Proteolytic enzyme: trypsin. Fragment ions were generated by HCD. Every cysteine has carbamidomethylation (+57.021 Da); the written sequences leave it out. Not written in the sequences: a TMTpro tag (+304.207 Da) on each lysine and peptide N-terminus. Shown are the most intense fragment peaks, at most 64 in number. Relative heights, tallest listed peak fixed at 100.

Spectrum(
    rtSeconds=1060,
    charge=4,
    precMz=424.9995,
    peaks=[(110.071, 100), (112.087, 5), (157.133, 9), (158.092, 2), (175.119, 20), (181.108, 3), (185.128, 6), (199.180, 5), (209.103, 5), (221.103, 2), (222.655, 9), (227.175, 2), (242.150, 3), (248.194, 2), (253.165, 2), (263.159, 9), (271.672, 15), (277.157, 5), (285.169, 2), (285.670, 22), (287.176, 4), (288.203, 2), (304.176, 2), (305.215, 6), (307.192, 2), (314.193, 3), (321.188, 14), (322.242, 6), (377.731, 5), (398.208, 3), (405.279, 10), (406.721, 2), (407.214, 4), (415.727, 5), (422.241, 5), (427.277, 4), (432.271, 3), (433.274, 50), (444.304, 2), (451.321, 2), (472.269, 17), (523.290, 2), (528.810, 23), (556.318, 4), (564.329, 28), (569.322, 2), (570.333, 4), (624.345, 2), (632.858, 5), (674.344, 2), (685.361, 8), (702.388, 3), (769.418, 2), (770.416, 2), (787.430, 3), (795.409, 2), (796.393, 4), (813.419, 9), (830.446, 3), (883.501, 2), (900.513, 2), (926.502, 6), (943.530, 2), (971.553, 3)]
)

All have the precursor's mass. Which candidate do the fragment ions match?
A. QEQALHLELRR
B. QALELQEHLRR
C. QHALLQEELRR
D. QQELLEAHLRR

Candidate C. Matched b and y ions stand at 7 for A, 6 for B, 18 for C and 6 for D.

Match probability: 99%
Fragment assignments:
m/z 175.12: y1
m/z 444.30: y3
m/z 222.66: y3++
m/z 287.18: y4++
m/z 702.39: y5
m/z 830.45: y6
m/z 415.73: y6++
m/z 943.53: y7
m/z 472.27: y7++
m/z 528.81: y8++
m/z 564.33: y9++
m/z 632.86: y10++
m/z 422.24: y10+++
m/z 433.27: b1
m/z 570.33: b2
m/z 285.67: b2++
m/z 321.19: b3++
m/z 377.73: b4++
m/z 158.09: y1-NH3
m/z 314.19: y2-NH3
m/z 427.28: y3-NH3
m/z 556.32: y4-NH3
m/z 685.36: y5-NH3
m/z 813.42: y6-NH3
m/z 406.72: y6-H2O++
m/z 407.21: y6-NH3++
m/z 926.50: y7-NH3
m/z 277.16: b2-NH3++
m/z 624.35: b3-NH3
m/z 405.28: a1
m/z 157.13: internal AL-CO
m/z 181.11: internal HA-CO
m/z 185.13: internal AL
m/z 199.18: internal LL-CO
m/z 209.10: internal HA
m/z 227.18: internal LL
m/z 242.15: internal LQ
m/z 110.07: imm. H
m/z 112.09: imm. R-NH3
m/z 305.22: whole tag